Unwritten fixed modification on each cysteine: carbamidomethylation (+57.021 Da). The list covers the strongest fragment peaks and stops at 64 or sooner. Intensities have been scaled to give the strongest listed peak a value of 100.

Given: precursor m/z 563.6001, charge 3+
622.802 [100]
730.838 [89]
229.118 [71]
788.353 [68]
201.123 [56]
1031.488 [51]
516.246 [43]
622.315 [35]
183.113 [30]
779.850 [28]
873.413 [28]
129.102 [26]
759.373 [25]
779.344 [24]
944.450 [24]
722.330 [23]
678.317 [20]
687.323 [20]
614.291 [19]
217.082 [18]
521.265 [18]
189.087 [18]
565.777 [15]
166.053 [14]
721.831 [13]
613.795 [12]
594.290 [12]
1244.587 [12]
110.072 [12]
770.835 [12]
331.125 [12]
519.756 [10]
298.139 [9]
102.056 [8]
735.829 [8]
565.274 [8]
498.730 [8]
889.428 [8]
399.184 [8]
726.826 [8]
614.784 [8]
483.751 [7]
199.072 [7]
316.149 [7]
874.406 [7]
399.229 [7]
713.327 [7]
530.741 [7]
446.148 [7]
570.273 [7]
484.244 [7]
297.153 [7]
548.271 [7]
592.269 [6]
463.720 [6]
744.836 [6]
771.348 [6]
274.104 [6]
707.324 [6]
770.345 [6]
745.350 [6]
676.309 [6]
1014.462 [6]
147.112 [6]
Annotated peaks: 521.265 y5; 622.315 y6 +T; 759.373 y7 +H; 873.413 y8 +N; 944.450 y9 +A; 1031.488 y10 +S; 516.246 y10^2; 565.777 y11^2 +V; 594.290 y12^2 +G; 1244.587 y13 +G; 622.802 y13^2; 687.323 y14^2 +E; 730.838 y15^2 +S; 788.353 y16^2 +D; 229.118 b2 +ID; 316.149 b3 +S; 189.087 y2-18; 463.720 y9-18^2; 1014.462 y10-17; 613.795 y13-18^2; 614.291 y13-17^2; 678.317 y14-18^2; 721.831 y15-18^2; 722.330 y15-17^2; 779.344 y16-18^2; 298.139 b3-18; 201.123 a2; 199.072 internal SE-18; 217.082 internal SE; 274.104 internal SEG; 331.125 internal SEGG; 102.056 imm E; 110.072 imm H; 779.850 y16-18^2 iso1
Best candidate: IDSEGGVSANHTSRATS
Match confidence: very strong, 99%
Competing matches: none
PTMs: none
Molecular formula: C66H109N23O29
Precursor mass error: +1.4 ppm
From protein: Peroxisomal multifunctional enzyme type 2 (HSD17B4, P51659)
Residues: 302-318
Species: Homo sapiens
Neutral mass: 1687.778 Da
Cleavage: one end was not made by the enzyme
Order taken from the database: S13-S17

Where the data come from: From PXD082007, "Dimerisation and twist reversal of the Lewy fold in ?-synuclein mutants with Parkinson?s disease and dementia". Species sampled: Homo sapiens. Conditions of this sample: material: brain; extract: sarkosyl-insoluble fraction; method: label-free LC-MS/MS, Q Exactive Plus. Cleaved with trypsin. Ions fragmented via HCD.